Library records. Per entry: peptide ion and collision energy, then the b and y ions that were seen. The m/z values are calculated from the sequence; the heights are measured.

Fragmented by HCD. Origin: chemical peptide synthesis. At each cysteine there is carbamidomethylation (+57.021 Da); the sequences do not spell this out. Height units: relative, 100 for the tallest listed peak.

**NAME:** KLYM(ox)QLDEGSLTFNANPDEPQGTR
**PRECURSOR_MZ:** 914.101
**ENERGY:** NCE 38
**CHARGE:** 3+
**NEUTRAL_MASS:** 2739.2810
175.1190	22% = y1
333.1881	14% = y3
405.2496	5% = b3
450.2145	8% = y8(2+)
461.2467	5% = y4
547.7630	3% = b9(2+)
558.2994	100% = y5
680.3436	7% = b5
687.3420	76% = y6
793.4277	8% = b6
802.3690	17% = y7
899.4218	78% = y8
908.4546	12% = b7
1013.4647	22% = y9
1037.4972	5% = b8
1084.5018	15% = y10
1094.5187	6% = b9
1181.5507	11% = b10
1198.5447	12% = y11
1345.6132	7% = y12
1446.6608	5% = y13

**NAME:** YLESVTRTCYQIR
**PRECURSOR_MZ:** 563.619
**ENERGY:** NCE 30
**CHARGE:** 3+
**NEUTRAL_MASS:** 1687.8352
175.1190	3% = y1
277.1547	7% = b2
288.2030	1% = y2
406.1973	1% = b3
498.7558	1% = y7(2+)
549.2797	6% = y8(2+)
598.8138	4% = y9(2+)
642.3299	28% = y10(2+)
706.8512	100% = y11(2+)
739.3556	1% = y5
763.3932	26% = y12(2+)
840.4033	2% = y6

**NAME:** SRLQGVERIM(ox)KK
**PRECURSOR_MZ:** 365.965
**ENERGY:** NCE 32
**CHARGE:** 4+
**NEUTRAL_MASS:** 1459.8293
147.1128	54% = y1
244.1404	100% = b2
275.2078	12% = y2
346.2178	4% = y5(2+)
357.2245	34% = b3
410.7391	28% = y6(2+)
460.2733	5% = y7(2+)
485.2831	7% = b4
488.7841	22% = y8(2+)
542.3045	22% = b5
691.4283	3% = y5
820.4709	6% = y6

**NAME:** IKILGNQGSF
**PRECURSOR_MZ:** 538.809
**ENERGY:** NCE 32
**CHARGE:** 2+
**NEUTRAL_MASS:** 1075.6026
166.0863	100% = y1
242.1863	37% = b2
253.1183	40% = y2
310.1397	4% = y3
320.2130	3% = b6(2+)
355.2704	47% = b3
412.7531	2% = b8(2+)
438.1983	11% = y4
468.3544	19% = b4
482.2665	1% = y9(2+)
525.3759	4% = b5
552.2413	2% = y5
609.2627	8% = y6
639.4188	7% = b6
722.3468	7% = y7
767.4774	9% = b7
824.4988	15% = b8
835.4308	5% = y8
911.5309	17% = b9
963.5258	11% = y9

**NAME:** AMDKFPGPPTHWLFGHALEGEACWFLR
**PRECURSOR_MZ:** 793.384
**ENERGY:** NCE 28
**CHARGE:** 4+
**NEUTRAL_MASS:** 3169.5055
175.1190	25% = y1
203.0849	12% = b2
288.2030	11% = y2
318.1118	14% = b3
374.1783	2% = b7(2+)
391.1943	20% = y5(2+)
422.7047	3% = b8(2+)
426.7129	2% = y6(2+)
435.2714	18% = y3
446.2068	29% = b4
471.2311	2% = b9(2+)
584.2662	4% = y9(2+)
590.2844	15% = b11(2+)
593.2752	72% = b5
607.2961	100% = b16(3+)
621.3508	29% = y4
630.9751	91% = b17(3+)
640.8082	4% = y10(2+)
668.6698	27% = b18(3+)
676.3268	3% = y11(2+)
683.3240	9% = b12(2+)
690.3279	4% = b6
710.3440	8% = y17(3+)
711.6840	53% = b19(3+)
730.6912	17% = b20(3+)
739.8661	5% = b13(2+)
744.8563	7% = y12(2+)
747.3494	24% = b7
773.3670	10% = y13(2+)
773.7054	30% = b21(3+)
776.3774	11% = y19(3+)
781.3814	39% = y5
797.3844	11% = b22(3+)
808.7284	18% = y20(3+)
813.4003	5% = b14(2+)
827.7355	10% = y21(3+)
841.9110	30% = b15(2+)
846.9012	12% = y14(2+)
850.7280	4% = b23(3+)
852.4185	48% = y6
860.0865	92% = y22(3+)
903.4432	24% = y15(2+)
909.1093	28% = y23(3+)
910.4405	20% = b16(2+)
945.9590	13% = b17(2+)
951.8076	4% = y24(3+)
981.4611	19% = y7
990.1499	12% = y25(3+)
996.4829	22% = y16(2+)
999.4719	2% = b26(3+)
1002.5011	7% = b18(2+)
1038.4825	86% = y8
1042.5027	4% = b10
1065.0123	7% = y17(2+)
1115.5361	4% = y18(2+)
1160.0544	5% = b21(2+)
1164.0626	8% = y19(2+)
1167.5251	66% = y9
1195.5730	3% = b22(2+)
1212.5890	3% = y20(2+)
1241.0997	7% = y21(2+)
1275.5883	2% = b23(2+)
1280.6093	36% = y10
1289.6261	11% = y22(2+)
1351.6464	17% = y11
1545.7267	3% = y13

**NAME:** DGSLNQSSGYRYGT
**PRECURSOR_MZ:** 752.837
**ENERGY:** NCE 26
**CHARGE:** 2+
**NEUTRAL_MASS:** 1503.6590
120.0655	4% = y1
173.0557	3% = b2
177.0870	1% = y2
260.0877	42% = b3
340.1503	9% = y3
373.1718	11% = b4
487.2147	16% = b5
496.2514	32% = y4
509.7331	2% = y9(2+)
566.7545	7% = y10(2+)
583.2653	7% = b11(2+)
615.2733	19% = b6
623.2966	10% = y11(2+)
659.3148	13% = y5
664.7969	13% = b12(2+)
666.8126	6% = y12(2+)
702.3053	9% = b7
716.3362	40% = y6
789.3373	4% = b8
803.3682	54% = y7
890.4003	100% = y8
1009.4221	3% = b10
1018.4589	39% = y9
1132.5018	49% = y10
1165.5232	15% = b11
1245.5858	4% = y11

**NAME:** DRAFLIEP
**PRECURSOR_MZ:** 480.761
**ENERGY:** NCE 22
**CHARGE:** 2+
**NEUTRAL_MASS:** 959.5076
116.0706	58% = y1
245.1132	9% = y2
423.2294	7% = b7(2+)
603.3250	17% = b5
716.4090	39% = b6
845.4516	100% = b7

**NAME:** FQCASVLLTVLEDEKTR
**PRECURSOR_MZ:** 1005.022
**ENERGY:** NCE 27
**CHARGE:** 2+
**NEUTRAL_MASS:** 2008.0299
175.1190	22% = y1
276.1343	48% = b2
276.1666	12% = y2
404.2616	9% = y3
436.1649	29% = b3
507.2020	20% = b4
533.3042	23% = y4
648.3311	23% = y5
693.3025	26% = b6
777.3737	23% = y6
806.3865	18% = b7
867.4426	65% = b15(2+)
867.4587	65% = y15(2+)
890.4578	66% = y7
919.4706	19% = b8
931.4880	9% = y16(2+)
989.5262	39% = y8
1090.5739	100% = y9
1203.6580	80% = y10
1316.7421	99% = y11
1415.8104	16% = y12
1502.8424	47% = y13
1573.8795	22% = y14
1733.9102	25% = y15

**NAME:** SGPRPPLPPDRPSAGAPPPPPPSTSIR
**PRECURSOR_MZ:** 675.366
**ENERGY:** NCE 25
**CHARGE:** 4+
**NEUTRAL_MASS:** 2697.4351
296.6637	1% = b6(2+)
353.2057	3% = b7(2+)
379.2138	1% = y7(2+)
401.7321	3% = b8(2+)
427.7402	5% = y8(2+)
476.2665	12% = y9(2+)
518.6110	4% = b16(3+)
524.7929	8% = y10(2+)
550.9619	23% = b17(3+)
573.3193	28% = y11(2+)
583.3128	6% = b18(3+)
615.6637	2% = b19(3+)
660.3675	5% = y6
705.4042	8% = b7
741.8942	3% = b15(2+)
757.4203	14% = y7
777.4128	100% = b16(2+)
825.9391	5% = b17(2+)
854.4730	24% = y8
874.4656	4% = b18(2+)
922.9919	4% = b19(2+)
951.5258	14% = y9
1048.5786	4% = y10

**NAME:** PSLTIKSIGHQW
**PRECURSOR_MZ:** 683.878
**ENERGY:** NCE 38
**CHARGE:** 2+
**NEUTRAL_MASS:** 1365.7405
185.0921	100% = b2
205.0972	15% = y1
298.1761	33% = b3
333.1557	21% = y2
399.2238	42% = b4
428.2272	3% = y7(2+)
470.2146	24% = y3
512.3079	7% = b5
517.8033	10% = b10(2+)
527.2361	21% = y4
535.2931	3% = y9(2+)
581.8326	4% = b11(2+)
640.3202	8% = y5
727.3522	19% = y6
840.5189	1% = b8
855.4471	25% = y7
897.5404	4% = b9
968.5312	8% = y8
1034.5994	9% = b10
1069.5789	10% = y9
1182.6630	3% = y10
1269.6949	4% = y11

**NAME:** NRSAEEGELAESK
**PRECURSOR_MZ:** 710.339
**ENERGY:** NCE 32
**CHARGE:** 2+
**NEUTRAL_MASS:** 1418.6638
147.1128	22% = y1
234.1448	100% = y2
271.1513	7% = b2
358.1833	2% = b3
363.1874	22% = y3
372.6672	2% = b7(2+)
429.2205	3% = b4
434.2245	27% = y4
437.1885	17% = b8(2+)
493.7305	18% = b9(2+)
529.2491	8% = b10(2+)
547.3086	17% = y5
558.2631	14% = b5
593.7704	2% = b11(2+)
637.2864	2% = b12(2+)
653.3177	1% = y12(2+)
676.3512	2% = y6
687.3057	19% = b6
733.3727	11% = y7
744.3271	8% = b7
862.4153	8% = y8
873.3697	82% = b8
986.4537	40% = b9
991.4578	2% = y9
1057.4908	49% = b10
1062.4950	3% = y10
1149.5270	9% = y11
1186.5334	76% = b11
1273.5656	18% = b12

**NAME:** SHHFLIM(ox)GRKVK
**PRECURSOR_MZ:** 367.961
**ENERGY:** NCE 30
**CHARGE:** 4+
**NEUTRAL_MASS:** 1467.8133
147.1128	48% = y1
181.5822	19% = b3(2+)
208.1080	3% = b5(3+)
225.0982	59% = b2
246.1812	12% = y2
255.1164	8% = b4(2+)
311.6584	15% = b5(2+)
362.1571	100% = b3
367.7207	71% = y6(2+)
374.2762	5% = y3
415.5814	8% = y10(3+)
424.2628	58% = y7(2+)
461.2677	10% = y11(3+)
480.8048	27% = y8(2+)
509.2256	50% = b4
554.3390	10% = y9(2+)
587.3987	21% = y5
622.3096	19% = b5
622.8685	5% = y10(2+)
734.4341	16% = y6
847.5182	3% = y7

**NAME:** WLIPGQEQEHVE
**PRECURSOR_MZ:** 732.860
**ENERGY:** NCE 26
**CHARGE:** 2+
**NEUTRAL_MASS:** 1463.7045
148.0604	1% = y1
247.1288	1% = y2
300.1707	91% = b2
384.1878	1% = y3
413.2547	15% = b3
478.2094	1% = y8(2+)
513.2303	1% = y4
526.7358	41% = y9(2+)
583.2778	18% = y10(2+)
609.7988	1% = b10(2+)
641.2889	2% = y5
695.3875	1% = b6
770.3315	2% = y6
898.3901	1% = y7
955.4116	6% = y8
1052.4644	100% = y9
1165.5483	11% = y10
1218.5902	1% = b10
1278.6324	1% = y11